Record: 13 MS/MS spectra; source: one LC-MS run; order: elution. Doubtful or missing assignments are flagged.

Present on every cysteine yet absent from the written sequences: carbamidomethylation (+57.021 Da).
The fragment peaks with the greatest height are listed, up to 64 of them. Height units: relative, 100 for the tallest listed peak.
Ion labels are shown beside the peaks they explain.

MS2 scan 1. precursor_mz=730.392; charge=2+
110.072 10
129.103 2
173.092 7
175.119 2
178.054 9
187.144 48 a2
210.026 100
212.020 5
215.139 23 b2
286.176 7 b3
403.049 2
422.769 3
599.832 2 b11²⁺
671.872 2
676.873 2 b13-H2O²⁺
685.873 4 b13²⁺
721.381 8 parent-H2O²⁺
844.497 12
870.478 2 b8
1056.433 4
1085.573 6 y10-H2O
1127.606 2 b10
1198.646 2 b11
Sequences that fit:
* TLAAIRDQ[+0.9840]KEATAA (confidence 80%)

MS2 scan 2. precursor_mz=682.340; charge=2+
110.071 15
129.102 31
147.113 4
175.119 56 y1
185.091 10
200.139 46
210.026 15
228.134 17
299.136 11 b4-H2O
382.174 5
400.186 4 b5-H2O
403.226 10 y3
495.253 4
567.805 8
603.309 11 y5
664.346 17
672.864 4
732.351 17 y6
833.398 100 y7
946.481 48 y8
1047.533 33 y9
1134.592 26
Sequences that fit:
* GGTTTLTEAEVQ[+0.9840]R (confidence 98%)

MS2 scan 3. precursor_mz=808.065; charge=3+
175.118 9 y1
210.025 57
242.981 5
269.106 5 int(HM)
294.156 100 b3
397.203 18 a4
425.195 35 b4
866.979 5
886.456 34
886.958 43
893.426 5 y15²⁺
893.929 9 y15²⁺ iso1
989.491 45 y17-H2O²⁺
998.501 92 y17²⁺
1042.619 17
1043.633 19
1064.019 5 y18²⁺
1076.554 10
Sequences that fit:
* VGHMPLPPYIDRPDEGADRER picked at isotope +2 (confidence 60%)

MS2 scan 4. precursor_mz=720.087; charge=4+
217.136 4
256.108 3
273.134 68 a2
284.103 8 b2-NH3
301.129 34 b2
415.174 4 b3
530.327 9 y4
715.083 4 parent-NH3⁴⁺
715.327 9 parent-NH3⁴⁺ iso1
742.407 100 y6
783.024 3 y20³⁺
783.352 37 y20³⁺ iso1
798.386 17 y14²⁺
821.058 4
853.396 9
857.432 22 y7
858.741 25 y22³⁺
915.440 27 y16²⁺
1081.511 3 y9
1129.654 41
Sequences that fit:
* NWNLDCKNPHTGEQVSHDPDELLR picked at isotope +3 (confidence 85%)

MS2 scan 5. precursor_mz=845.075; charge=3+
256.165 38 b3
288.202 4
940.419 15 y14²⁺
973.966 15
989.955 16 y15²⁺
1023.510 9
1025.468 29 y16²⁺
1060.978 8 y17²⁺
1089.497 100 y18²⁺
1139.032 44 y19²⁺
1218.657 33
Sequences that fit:
* AAIVGAAVAFEDREYFEETCRK picked at isotope +1 (confidence 90%)

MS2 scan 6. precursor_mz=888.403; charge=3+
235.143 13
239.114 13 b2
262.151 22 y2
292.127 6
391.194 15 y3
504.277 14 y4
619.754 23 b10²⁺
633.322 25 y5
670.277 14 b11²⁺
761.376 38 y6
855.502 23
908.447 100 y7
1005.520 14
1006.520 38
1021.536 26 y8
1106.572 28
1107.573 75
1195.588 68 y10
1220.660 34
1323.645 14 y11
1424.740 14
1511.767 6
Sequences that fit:
* THHWFDNGNETQSSLFQELESR picked at isotope +1 (confidence 99%)

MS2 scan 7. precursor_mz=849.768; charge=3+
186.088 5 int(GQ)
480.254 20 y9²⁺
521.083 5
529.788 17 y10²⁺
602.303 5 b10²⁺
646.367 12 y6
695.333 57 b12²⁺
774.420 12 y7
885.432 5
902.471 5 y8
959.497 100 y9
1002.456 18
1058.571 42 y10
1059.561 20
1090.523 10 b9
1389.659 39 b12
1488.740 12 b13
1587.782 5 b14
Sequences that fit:
* TAEQFVREELADVVGQQNASARK picked at isotope +1 (confidence 90%)

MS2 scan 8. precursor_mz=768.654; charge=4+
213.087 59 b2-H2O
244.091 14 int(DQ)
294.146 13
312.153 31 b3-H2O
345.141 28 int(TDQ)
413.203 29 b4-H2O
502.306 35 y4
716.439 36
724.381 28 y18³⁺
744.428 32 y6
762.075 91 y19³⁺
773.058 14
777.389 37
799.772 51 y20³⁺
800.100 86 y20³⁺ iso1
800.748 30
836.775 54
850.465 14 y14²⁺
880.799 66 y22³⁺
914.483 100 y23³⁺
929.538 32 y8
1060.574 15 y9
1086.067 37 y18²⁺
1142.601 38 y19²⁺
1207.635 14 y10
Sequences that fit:
* ETVTDQLLEDQVHKNIFMGKLEDVLR picked at isotope +1 (confidence 90%)

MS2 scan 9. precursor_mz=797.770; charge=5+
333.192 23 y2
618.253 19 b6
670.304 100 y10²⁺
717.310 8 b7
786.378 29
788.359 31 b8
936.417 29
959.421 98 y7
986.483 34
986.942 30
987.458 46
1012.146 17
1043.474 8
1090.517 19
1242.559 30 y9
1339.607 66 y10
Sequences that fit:
* ACIDTGVAYLDTAIHEEPGKICETPPWYGNYEWK picked at isotope +1 (confidence 60%)

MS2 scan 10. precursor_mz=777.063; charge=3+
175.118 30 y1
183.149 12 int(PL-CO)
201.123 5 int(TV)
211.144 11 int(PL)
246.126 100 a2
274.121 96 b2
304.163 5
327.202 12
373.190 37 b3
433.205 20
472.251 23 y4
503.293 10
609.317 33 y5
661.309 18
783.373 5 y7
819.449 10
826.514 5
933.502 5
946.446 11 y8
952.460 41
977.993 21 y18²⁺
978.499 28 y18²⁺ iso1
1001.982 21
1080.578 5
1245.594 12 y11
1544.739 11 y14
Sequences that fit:
* CLVPLTVADLADLYSSHPEAR picked at isotope +2 (confidence 90%)

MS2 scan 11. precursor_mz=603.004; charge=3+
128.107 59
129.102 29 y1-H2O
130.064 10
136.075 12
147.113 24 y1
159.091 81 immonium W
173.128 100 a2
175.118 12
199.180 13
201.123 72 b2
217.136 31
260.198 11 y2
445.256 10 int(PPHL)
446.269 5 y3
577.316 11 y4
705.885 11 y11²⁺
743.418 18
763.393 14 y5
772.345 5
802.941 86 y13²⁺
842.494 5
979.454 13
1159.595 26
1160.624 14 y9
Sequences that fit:
* VTPPHLLGQVWMWIK picked at isotope +2 (confidence 99%)

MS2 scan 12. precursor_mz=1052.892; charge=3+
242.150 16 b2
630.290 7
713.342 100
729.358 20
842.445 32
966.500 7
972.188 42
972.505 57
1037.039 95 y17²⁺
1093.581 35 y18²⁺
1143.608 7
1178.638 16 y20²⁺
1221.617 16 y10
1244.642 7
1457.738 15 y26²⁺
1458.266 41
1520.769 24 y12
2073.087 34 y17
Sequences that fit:
* LQPGTATMAVIPLDQVWIDANFKETQLR picked at isotope +1 (confidence 60%)

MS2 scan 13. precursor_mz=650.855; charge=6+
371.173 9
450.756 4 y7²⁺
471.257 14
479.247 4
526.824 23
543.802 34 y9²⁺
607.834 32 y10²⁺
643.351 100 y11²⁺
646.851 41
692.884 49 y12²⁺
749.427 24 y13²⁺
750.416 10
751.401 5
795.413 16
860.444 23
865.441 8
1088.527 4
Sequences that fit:
* QMGVPVHINIEEIRKPELDAMLVAQSVAQQLERR picked at isotope +2 (confidence 40%)
* QM[+15.9949]GVPVHINIEEIRKPELDGMLVAQSVAQQLERR (confidence 15%)

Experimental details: The biological source of the sample is Pseudomonas putida KT2440. The sample: strain: PaW85 (KT2440 isogenic); material: whole cells; genotype: rluA deletion; medium: M9 glucose + casamino acids; time: mid-log phase. For digestion, trypsin was used. Acquired on LTQ Orbitrap XL.